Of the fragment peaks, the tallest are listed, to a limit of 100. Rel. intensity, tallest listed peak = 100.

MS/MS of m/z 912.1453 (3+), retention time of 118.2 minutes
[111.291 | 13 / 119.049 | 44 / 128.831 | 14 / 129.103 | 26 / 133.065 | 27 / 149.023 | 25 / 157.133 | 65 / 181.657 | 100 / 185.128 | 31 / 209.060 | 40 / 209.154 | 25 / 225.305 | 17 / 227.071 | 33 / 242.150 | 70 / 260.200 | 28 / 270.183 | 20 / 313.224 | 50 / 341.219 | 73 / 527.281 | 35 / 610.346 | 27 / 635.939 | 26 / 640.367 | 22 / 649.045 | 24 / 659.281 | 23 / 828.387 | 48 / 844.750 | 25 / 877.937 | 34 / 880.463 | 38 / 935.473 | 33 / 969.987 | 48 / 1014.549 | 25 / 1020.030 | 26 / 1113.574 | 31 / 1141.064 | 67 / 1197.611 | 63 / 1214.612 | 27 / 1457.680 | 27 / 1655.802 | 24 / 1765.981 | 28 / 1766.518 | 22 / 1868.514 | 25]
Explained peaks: b4 341.219, b3 242.150, y22++ 1141.064, a2 157.133, y23++ 1197.611, a4 313.224, y18++ 969.987, y15++ 828.387, y6 880.463, y16++ 877.937, b2 185.128, y2 260.200, y1-H2O 129.103, y15 1655.802, IGV internal 270.183
Assignment: AIGVLGGEVALVGAAGADFADYRDWLK (0.90)
Modified residues: none
Bond coverage: 9 of 26
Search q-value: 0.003
Taxon: Mycobacterium tuberculosis
Precursor neutral mass: 2733.414 Da
Cleavage: one end was not made by the enzyme
Stretches of unproven order: A1-I2, G6-V9, A10-L11, G13-D21, Y22-W25, L26-K27

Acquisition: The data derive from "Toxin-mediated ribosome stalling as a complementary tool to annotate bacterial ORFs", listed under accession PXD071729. Sample: Mycobacterium tuberculosis H37Rv. Cleavage enzyme: trypsin. Acquisition instrument: Orbitrap Eclipse.